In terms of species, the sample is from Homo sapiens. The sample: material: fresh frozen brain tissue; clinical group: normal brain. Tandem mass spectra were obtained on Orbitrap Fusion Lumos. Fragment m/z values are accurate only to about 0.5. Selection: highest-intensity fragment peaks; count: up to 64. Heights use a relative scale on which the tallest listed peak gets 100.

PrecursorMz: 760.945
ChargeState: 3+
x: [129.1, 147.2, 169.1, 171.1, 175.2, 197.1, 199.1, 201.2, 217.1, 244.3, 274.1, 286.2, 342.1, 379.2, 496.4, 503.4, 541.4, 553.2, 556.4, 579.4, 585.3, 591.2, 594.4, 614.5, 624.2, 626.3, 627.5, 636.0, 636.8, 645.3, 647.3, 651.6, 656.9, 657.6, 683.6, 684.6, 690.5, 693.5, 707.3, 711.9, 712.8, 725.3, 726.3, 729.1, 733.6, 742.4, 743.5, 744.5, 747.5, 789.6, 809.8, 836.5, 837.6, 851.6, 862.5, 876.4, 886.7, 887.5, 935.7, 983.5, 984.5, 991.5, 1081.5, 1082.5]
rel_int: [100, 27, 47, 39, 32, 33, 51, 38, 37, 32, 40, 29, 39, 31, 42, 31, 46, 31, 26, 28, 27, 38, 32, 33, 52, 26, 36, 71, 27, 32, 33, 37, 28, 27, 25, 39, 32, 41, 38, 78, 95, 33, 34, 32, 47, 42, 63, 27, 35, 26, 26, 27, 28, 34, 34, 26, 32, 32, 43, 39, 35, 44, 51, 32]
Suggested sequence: ESSES[Phospho]TNT[Phospho]T[Phospho]IEDEDTKVR
Match confidence: very low, 30%
Other possibilities: ESSES[Phospho]T[Phospho]NTT[Phospho]IEDEDTKVR [very low, 15%]; ESS[Phospho]ESTNT[Phospho]T[Phospho]IEDEDTKVR [very low, 15%]; ESS[Phospho]ES[Phospho]TNTT[Phospho]IEDEDTKVR [very low, 10%]; other [very low, 30%]
Too few site-determining ions to place the modification firmly.
Peak identities (first sequence): 175.2 -> y1, 217.1 -> b2, 274.1 -> y2, 286.2 -> b3-H2O, 503.4 -> y4, 553.2 -> y9++, 733.6 -> y11++, 747.5 -> y6, 862.5 -> y7, 991.5 -> y8